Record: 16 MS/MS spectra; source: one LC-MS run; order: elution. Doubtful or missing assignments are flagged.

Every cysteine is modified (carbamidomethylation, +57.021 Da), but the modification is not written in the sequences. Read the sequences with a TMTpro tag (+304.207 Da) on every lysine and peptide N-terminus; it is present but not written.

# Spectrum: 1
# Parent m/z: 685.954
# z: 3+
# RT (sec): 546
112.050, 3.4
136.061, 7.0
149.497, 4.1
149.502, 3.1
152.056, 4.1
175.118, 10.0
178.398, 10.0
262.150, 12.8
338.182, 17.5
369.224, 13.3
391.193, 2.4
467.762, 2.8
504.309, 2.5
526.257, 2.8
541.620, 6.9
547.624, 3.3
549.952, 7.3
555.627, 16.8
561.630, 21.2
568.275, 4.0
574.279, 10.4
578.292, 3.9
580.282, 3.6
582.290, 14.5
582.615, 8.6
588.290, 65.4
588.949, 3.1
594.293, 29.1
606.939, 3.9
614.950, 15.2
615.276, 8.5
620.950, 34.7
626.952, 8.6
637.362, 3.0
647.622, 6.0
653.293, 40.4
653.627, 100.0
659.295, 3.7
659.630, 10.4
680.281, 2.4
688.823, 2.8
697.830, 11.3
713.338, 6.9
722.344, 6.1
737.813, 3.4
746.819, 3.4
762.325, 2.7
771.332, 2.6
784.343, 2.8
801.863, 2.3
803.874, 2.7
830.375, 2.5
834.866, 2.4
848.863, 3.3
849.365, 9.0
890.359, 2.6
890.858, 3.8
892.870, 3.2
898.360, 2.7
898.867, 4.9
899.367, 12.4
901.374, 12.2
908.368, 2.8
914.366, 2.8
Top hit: no reliable match
Measured neutral mass: 2054.840 Da

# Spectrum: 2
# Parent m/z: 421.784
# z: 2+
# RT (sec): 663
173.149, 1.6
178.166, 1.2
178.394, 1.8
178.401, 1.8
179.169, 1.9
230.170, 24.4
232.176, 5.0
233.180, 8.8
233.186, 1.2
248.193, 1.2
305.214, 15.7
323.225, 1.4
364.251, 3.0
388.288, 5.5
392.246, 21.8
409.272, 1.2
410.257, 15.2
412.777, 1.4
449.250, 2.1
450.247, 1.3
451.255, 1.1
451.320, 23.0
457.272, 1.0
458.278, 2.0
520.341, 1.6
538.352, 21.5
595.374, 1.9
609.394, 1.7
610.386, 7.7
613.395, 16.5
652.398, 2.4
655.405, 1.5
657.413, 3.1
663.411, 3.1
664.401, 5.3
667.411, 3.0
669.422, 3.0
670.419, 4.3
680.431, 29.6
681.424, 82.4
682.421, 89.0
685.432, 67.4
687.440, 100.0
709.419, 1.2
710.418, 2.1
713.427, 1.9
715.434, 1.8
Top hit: unidentified
Measured neutral mass: 841.553 Da

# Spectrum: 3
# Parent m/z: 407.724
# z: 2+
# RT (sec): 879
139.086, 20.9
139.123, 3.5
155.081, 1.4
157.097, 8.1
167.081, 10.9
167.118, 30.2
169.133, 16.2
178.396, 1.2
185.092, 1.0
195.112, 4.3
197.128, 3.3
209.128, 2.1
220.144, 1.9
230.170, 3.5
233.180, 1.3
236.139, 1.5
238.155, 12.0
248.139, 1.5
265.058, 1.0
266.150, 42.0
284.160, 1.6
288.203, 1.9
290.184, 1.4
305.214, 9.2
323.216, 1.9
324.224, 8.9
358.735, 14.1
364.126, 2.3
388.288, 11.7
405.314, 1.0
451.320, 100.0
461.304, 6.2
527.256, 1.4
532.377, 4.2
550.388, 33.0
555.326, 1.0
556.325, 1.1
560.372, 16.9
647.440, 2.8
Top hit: not identified
Measured neutral mass: 813.433 Da

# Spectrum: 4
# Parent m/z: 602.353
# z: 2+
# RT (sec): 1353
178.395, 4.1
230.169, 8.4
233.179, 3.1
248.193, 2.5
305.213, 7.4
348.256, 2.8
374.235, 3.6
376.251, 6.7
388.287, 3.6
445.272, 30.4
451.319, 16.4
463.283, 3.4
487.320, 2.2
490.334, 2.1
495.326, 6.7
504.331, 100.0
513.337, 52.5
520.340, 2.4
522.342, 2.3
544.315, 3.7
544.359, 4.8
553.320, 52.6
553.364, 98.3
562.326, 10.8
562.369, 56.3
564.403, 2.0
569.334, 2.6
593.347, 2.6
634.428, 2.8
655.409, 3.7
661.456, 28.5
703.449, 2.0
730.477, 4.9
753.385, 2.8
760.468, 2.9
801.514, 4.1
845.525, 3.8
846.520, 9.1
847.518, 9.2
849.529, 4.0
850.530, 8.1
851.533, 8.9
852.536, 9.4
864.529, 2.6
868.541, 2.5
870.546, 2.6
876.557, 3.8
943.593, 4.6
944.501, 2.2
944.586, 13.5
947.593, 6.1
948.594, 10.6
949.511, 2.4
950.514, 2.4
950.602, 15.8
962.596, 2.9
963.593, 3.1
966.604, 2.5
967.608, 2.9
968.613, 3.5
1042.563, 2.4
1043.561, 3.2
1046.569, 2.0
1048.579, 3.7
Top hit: unidentified
Measured neutral mass: 1202.691 Da

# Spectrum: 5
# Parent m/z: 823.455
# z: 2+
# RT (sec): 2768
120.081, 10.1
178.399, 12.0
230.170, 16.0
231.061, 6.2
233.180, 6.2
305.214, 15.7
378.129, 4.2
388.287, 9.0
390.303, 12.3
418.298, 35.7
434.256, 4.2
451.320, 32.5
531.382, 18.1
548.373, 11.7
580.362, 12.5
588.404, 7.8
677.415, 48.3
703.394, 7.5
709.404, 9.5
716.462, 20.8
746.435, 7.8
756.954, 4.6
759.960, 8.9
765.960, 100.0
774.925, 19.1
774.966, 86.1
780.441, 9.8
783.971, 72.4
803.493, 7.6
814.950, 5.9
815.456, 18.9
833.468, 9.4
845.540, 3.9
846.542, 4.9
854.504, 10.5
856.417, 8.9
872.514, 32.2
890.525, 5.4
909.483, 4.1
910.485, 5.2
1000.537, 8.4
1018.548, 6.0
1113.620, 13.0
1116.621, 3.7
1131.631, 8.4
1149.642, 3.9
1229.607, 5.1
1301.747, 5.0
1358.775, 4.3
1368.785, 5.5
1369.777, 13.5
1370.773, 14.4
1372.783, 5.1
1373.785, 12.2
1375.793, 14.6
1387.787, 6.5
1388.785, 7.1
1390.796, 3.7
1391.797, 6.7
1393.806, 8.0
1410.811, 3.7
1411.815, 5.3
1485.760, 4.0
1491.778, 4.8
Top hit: no peptide assigned
Measured neutral mass: 1644.895 Da

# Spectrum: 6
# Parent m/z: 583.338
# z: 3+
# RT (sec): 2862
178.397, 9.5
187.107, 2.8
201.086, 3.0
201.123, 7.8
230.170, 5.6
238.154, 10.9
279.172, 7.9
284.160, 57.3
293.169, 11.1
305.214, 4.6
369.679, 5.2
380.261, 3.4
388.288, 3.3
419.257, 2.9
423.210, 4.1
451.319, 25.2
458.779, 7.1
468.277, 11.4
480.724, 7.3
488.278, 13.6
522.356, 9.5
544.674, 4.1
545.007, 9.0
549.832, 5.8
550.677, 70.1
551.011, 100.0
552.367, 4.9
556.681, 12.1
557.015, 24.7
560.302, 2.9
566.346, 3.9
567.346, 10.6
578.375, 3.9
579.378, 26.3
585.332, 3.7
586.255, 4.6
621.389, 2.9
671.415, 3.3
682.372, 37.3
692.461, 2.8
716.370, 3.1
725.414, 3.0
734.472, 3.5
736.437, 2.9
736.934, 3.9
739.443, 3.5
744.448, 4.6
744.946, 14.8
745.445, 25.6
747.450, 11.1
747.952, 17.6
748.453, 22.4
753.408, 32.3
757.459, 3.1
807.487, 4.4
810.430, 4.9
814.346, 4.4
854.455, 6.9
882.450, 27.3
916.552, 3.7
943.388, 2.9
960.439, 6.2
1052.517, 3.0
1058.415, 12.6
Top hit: RINVELS[Phospho]TK (moderate)
Measured neutral mass: 1746.992 Da
Fragment matches:
| m/z | ion |
|---|---|
| 551.011 | p-H3PO4+++ 13C |
| 550.677 | p-H3PO4+++ |
| 451.319 | y(1) |
| 458.779 | b(5)++ |
| 549.832 | b(7)-H3PO4++ |
| 552.367 | y(2) |
| 305.214 | whole tag |
| 916.552 | b(5) |
| 734.472 | y(4)-H3PO4 |
| 671.415 | b(3)-NH3 |
| 621.389 | y(3)-H3PO4 |

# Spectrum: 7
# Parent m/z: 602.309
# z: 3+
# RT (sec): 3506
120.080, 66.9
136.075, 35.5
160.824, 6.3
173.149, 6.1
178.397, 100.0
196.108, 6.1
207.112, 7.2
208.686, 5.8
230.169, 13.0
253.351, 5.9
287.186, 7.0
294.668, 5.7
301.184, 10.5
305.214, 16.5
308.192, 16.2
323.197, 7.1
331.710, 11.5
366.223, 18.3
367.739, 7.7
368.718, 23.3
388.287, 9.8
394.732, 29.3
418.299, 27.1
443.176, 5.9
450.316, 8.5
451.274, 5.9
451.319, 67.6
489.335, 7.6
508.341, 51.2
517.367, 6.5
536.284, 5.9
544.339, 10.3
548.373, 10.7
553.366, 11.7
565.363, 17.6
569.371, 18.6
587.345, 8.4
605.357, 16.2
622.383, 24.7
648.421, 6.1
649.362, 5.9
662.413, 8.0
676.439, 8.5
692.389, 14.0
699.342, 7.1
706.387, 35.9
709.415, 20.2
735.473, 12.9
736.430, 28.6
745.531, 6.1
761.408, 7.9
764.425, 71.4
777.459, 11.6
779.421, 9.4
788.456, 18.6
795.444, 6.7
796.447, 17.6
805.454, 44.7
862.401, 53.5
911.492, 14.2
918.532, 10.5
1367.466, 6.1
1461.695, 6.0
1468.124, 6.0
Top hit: LGS[Phospho]GYFSSNGK (very strong)
Calculated monoisotopic mass: 1803.9054 Da
Bond coverage: 8 of 10
Protein match: Cell division cycle-associated protein 2 (CDCA2, Q69YH5)
Taxon: Homo sapiens
Measured neutral mass: 1803.905 Da
Fragment matches:
| m/z | ion |
|---|---|
| 764.425 | b(5)-H3PO4 |
| 451.319 | y(1) |
| 120.080 | imm F |
| 862.401 | b(5) |
| 508.341 | y(2) |
| 136.075 | imm Y |
| 418.299 | b(1) |
| 622.383 | y(3) |
| 709.415 | y(4) |
| 796.447 | y(5) |
| 305.214 | whole tag |
| 605.357 | y(3)-NH3 |
| 911.492 | b(6)-H3PO4 |
| 692.389 | y(4)-NH3 |
| 544.339 | b(3)-H3PO4 |
| 779.421 | y(5)-NH3 |
| 699.342 | b(4) |

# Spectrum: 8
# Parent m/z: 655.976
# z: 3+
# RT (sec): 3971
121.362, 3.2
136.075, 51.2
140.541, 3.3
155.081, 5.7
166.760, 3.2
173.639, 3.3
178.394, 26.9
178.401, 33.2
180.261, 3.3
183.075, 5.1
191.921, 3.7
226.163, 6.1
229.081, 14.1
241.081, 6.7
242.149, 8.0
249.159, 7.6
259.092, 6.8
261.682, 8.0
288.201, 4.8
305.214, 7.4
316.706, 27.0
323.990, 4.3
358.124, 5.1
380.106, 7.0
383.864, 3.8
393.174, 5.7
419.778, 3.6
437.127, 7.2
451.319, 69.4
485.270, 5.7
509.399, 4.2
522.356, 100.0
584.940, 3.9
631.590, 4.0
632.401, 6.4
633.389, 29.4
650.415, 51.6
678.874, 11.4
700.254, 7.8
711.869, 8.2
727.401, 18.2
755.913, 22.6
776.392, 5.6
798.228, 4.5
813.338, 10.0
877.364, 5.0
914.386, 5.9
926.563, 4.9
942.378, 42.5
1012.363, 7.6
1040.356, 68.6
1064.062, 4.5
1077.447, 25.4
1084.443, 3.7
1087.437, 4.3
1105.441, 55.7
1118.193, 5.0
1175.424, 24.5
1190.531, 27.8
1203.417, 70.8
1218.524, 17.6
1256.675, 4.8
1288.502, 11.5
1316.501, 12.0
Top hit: not identified
Measured neutral mass: 1964.906 Da

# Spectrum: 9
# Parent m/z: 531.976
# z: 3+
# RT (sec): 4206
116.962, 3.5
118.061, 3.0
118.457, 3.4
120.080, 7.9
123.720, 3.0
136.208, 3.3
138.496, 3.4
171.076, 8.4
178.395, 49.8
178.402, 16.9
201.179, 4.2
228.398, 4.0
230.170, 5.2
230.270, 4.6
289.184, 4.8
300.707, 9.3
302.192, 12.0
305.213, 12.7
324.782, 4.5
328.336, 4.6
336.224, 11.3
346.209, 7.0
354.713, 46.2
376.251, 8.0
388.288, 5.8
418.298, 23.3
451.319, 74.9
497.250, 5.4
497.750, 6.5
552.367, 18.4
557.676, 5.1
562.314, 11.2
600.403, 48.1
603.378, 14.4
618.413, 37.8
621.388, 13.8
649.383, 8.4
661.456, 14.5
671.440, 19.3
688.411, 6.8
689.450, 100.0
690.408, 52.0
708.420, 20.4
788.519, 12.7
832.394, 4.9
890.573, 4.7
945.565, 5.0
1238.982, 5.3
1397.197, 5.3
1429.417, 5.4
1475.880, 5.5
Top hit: LLSAVSS[Phospho]TK (moderate); else LLSAVS[Phospho]STK (very weak)
Protein match: DNA topoisomerase 2-binding protein 1 (TOPBP1, Q92547)
Taxon: Homo sapiens
Measured neutral mass: 1592.906 Da
Fragment matches (first sequence):
| m/z | ion |
|---|---|
| 689.450 | b(4) |
| 451.319 | y(1) |
| 600.403 | b(3)-H2O |
| 354.713 | y(4)-H3PO4++ |
| 618.413 | b(3) |
| 418.298 | b(1) |
| 708.420 | y(4)-H3PO4 |
| 671.440 | b(4)-H2O |
| 552.367 | y(2) |
| 661.456 | a(4) |
| 621.388 | y(3)-H3PO4 |
| 305.213 | whole tag |
| 788.519 | b(5) |

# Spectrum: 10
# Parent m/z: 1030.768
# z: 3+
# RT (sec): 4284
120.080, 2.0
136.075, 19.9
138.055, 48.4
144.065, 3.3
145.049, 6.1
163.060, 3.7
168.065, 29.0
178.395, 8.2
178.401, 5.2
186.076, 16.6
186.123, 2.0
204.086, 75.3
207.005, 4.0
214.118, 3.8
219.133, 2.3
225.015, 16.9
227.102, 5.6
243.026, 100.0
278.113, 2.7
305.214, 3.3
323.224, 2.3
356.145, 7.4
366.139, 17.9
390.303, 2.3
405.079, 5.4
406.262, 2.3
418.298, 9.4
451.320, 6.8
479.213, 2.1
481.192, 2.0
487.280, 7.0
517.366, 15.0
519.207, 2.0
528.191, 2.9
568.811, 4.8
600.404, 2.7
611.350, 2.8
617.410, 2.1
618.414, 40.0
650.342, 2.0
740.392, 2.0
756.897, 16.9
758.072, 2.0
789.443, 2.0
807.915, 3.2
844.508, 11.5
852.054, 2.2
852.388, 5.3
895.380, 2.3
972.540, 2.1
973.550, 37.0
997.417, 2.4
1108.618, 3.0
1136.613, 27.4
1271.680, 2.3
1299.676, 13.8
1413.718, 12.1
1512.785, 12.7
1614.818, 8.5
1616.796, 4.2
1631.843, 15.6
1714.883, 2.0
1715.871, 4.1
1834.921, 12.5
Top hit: no peptide assigned
Measured neutral mass: 3089.282 Da

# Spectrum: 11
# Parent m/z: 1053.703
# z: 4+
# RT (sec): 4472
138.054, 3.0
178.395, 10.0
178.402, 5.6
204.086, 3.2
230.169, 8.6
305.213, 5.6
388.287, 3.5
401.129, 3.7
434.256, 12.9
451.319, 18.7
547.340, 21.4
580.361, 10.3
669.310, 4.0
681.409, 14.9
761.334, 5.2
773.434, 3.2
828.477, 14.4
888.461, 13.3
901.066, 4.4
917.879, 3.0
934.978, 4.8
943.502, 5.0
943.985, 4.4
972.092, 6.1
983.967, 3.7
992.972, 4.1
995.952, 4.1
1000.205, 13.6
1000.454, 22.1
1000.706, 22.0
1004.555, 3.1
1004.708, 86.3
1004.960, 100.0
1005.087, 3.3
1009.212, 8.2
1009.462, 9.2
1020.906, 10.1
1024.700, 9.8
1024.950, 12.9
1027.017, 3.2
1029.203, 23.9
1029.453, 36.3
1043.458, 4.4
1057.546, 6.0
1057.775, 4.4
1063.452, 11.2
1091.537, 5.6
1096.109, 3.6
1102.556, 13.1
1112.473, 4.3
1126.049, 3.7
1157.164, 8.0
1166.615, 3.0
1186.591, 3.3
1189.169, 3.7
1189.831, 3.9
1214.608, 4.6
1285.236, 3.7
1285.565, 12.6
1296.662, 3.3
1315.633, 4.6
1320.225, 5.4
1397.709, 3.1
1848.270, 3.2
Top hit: unknown
Measured neutral mass: 4210.783 Da

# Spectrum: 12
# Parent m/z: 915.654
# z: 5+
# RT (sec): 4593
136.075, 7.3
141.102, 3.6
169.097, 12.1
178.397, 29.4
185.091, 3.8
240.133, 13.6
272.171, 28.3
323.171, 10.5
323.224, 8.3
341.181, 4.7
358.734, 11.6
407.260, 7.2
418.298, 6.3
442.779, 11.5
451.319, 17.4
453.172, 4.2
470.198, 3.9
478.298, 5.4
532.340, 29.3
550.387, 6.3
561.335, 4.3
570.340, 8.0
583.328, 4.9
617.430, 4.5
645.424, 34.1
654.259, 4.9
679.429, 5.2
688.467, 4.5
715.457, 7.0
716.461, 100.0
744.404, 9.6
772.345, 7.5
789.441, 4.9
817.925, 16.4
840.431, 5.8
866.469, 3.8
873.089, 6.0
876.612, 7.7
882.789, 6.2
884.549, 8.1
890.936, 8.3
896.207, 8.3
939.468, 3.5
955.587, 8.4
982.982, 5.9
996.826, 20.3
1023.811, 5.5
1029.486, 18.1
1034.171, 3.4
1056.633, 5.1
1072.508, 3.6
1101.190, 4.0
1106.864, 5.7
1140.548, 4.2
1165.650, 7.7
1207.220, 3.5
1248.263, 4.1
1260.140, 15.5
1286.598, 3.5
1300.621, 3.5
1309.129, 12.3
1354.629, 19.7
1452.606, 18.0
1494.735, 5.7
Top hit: no confident match
Measured neutral mass: 4573.234 Da

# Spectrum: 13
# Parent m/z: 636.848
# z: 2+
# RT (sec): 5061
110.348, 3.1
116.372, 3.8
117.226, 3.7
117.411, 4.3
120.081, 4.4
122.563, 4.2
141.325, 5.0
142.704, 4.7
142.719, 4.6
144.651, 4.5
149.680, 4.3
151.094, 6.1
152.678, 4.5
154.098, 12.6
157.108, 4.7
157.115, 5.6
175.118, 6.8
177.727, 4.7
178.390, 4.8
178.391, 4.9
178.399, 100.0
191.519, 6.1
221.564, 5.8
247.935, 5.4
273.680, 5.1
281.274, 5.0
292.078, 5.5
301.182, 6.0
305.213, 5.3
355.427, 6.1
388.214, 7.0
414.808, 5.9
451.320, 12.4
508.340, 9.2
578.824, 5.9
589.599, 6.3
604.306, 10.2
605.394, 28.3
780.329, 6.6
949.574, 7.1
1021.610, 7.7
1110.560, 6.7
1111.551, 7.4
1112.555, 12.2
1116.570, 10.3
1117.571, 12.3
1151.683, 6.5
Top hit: unknown
Measured neutral mass: 1271.681 Da

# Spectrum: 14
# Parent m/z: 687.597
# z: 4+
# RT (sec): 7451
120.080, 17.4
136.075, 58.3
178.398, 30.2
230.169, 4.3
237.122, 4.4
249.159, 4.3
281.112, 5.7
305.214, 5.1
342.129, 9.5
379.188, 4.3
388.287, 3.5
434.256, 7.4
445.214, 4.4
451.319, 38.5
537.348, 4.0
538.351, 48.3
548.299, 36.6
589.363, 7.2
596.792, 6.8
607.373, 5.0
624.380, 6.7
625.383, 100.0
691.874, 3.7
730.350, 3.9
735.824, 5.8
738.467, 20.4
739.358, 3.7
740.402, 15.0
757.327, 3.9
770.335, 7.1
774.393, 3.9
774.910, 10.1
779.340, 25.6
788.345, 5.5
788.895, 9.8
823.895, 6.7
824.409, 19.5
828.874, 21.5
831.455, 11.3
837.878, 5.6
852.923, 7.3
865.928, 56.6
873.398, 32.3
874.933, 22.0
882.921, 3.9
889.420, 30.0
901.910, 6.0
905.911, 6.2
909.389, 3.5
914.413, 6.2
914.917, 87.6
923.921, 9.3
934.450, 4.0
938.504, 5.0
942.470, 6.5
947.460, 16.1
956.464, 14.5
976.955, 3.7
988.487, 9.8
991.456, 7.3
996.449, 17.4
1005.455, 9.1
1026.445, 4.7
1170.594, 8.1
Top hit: no reliable match
Measured neutral mass: 2746.359 Da

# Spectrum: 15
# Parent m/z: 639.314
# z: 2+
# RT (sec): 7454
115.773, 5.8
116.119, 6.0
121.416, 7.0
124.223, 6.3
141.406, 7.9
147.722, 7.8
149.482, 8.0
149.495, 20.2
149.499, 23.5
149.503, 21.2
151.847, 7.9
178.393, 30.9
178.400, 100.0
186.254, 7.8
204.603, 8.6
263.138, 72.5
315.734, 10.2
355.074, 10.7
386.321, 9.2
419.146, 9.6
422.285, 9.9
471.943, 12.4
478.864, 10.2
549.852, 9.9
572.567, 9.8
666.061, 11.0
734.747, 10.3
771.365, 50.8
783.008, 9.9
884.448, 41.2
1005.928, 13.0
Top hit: no peptide assigned
Measured neutral mass: 1276.613 Da

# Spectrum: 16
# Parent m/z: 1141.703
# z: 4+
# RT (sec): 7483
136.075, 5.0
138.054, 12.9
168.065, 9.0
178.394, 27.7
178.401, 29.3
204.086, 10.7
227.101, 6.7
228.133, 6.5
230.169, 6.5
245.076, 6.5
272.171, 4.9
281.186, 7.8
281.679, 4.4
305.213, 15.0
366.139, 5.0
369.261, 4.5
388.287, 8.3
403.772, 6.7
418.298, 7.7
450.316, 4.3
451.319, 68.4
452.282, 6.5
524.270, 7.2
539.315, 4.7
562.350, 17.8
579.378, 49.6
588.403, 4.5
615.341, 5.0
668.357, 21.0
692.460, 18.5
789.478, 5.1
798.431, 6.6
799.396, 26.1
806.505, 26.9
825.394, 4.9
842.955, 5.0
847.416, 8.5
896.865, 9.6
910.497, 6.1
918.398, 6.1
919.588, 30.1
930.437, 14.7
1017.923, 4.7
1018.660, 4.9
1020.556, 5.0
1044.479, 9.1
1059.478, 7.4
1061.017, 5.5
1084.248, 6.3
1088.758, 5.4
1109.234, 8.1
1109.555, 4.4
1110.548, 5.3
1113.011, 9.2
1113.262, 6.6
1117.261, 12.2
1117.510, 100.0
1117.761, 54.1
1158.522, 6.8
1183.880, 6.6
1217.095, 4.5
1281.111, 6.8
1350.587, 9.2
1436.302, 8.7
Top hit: unassigned
Measured neutral mass: 4562.783 Da

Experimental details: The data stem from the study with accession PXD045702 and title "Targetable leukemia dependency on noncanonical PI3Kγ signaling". The specimen is from Homo sapiens. Experimental condition: extract: phosphopeptide enrichment (Fe-NTA). Enzymatic digestion was performed using trypsin. Fragmentation was carried out by HCD, with Orbitrap Fusion Lumos as the instrument.